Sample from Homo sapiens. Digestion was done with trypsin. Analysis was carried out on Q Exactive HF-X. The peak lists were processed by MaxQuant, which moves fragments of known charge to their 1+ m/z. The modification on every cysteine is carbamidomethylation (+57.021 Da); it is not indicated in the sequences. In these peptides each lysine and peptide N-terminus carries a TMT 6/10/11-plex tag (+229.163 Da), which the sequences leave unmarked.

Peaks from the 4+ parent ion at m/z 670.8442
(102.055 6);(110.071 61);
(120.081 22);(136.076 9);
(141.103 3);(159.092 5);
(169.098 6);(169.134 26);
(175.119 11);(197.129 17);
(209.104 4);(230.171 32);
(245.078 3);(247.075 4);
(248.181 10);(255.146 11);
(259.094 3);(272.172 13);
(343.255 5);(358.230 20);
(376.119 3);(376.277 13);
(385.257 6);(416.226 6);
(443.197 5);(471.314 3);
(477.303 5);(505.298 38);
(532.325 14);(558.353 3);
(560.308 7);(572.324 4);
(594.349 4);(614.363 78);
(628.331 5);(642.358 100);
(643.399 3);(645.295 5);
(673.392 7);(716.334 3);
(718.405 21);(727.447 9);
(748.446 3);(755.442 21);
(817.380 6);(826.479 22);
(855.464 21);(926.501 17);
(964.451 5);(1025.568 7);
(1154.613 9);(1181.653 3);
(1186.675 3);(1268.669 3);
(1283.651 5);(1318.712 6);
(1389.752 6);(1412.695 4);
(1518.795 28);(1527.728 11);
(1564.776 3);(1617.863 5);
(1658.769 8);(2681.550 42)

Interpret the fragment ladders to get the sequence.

Since the precursor at m/z 670.8442 has charge 4+, its neutral mass is 2679.348 Da.

y series, read from the C-terminus, starting from water plus a proton (19.018):
y1 175.119: +156.101 = R
y2 272.172: +97.053 = P
y3 385.257: +113.085 = L/I
y4 532.325: +147.068 = F
y5 718.405: +186.080 = W
y6 855.464: +137.059 = H
y7 926.501: +71.037 = A
y8 1025.568: +99.067 = V
y9 1154.613: +129.045 = E
y10 1283.651: +129.038 = E
y11 1412.695: +129.044 = E
y12 1527.728: +115.033 = D
y13 1658.769: +131.041 = M
Between the last y ion and the whole peptide (MH+): 1021.59 = an unassigned stretch

b series (read from the N-terminus; start 1.007, a proton):
b1 358.230: +357.223 = Q with the terminal +229.16
b2 505.298: +147.068 = F
b3 642.358: +137.060 = H
b4 755.442: +113.084 = L/I
b5 826.479: +71.037 = A
b? 1268.669: +442.190 = an unassigned stretch

Given the precursor mass, the b ion at 826.479 and the y ion at 1658.769 break bonds that are 196.11 apart: possibly P + V

Putting the steps together: QFHLA[gap 196.11]MDEEEVAHWFLPR. This is not a full sequence. Leu and Ile weigh the same, so both are written L.

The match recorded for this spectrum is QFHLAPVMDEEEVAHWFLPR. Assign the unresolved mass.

Gap 196.11 -> PV (196.121)
Total: 2679.347 Da calculated, 2679.348 Da from the precursor.

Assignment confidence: 99%
Assignments: 102.055 imm E; 110.071 imm H; 120.081 imm F; 141.103 internal AP-CO; 159.092 imm W; 169.098 internal AP; 169.134 internal PV-CO; 175.119 y(1); 197.129 internal PV; 209.104 internal AH; 230.171 tag ion; 245.078 internal DE; 247.075 internal MD; 255.146 y(2)-NH3; 259.094 internal EE; 272.172 y(2); 358.230 b(1); 376.119 internal MDE; 385.257 y(3); 443.197 internal PVMD; 477.303 a(2); 505.298 b(2); 532.325 y(4); 614.363 a(3); 642.358 b(3); 718.405 y(5); 727.447 a(4); 755.442 b(4); 826.479 b(5); 855.464 y(6); 926.501 y(7); 1025.568 y(8); 1154.613 y(9); 1268.669 b(9); 1283.651 y(10); 1412.695 y(11); 1527.728 y(12); 1658.769 y(13)